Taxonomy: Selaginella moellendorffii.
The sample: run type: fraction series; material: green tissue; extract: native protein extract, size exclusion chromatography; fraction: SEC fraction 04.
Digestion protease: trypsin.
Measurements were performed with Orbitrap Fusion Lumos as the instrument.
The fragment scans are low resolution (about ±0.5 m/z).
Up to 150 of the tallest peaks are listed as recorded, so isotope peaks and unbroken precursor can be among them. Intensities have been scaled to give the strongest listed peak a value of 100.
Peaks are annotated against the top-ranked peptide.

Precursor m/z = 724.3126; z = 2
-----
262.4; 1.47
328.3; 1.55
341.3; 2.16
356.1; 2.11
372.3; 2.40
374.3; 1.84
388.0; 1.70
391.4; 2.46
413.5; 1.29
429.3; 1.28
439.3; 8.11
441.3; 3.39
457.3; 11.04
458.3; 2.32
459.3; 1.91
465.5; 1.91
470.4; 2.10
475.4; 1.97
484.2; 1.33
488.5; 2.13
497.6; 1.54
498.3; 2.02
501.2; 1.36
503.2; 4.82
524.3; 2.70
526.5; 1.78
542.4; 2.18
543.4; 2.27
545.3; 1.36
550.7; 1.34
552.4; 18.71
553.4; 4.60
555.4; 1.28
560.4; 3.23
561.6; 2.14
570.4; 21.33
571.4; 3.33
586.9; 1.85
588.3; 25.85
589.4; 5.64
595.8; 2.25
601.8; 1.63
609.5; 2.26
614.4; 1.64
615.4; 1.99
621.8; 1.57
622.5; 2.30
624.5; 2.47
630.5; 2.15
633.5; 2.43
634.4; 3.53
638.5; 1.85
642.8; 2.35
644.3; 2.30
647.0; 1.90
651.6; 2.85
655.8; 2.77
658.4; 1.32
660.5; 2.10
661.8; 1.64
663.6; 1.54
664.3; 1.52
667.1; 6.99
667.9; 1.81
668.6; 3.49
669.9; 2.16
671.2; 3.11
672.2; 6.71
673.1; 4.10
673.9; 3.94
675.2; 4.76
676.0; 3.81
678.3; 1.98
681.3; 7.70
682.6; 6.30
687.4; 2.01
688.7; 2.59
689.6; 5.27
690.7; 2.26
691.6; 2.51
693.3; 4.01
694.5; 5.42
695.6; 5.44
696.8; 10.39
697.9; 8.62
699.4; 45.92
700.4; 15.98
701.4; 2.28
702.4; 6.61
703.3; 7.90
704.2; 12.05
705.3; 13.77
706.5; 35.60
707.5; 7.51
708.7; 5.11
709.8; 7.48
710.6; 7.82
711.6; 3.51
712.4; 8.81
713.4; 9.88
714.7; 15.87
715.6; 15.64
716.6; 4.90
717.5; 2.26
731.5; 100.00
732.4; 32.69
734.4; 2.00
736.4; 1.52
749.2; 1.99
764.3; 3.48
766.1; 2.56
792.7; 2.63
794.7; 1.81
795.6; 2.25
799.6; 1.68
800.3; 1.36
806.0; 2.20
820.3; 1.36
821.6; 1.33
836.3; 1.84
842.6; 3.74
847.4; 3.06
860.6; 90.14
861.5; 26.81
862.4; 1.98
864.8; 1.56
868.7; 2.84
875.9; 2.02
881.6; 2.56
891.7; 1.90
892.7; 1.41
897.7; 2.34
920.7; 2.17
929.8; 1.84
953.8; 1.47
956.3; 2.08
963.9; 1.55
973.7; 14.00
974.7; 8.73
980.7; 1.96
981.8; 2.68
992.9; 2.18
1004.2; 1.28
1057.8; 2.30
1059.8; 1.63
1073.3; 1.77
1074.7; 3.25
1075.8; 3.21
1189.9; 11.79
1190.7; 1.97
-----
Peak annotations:
ion	m/z
y3	391.4
y5	634.4
y6	731.5
y7	860.6
y8	973.7
y9	1074.7
y10	1189.9
b5	588.3
b6	717.5
y6-18	713.4
y7-18	842.6
b4-18	457.3
b5-18	570.4
b6-18	699.4
a5	560.4
b4-18 isotope	458.3
b5-18 isotope	571.4
b5 isotope	589.4
b6-18 isotope	700.4
y6 isotope	732.4
y7 isotope	861.5
y8 isotope	974.7
y10 isotope	1190.7
Shortlist:
#1 EEDTLEPNEESR 0.99
Mass error: -0.3 ppm; Matched intensity: 49%; Cleavages seen: 7 of 11; Protein match: Uncharacterized protein (SELMODRAFT_443333, D8S0I6); Position in protein: 614-625; Organism: Selaginella moellendorffii; Residues the ladder does not order: N8-E9, E10-R12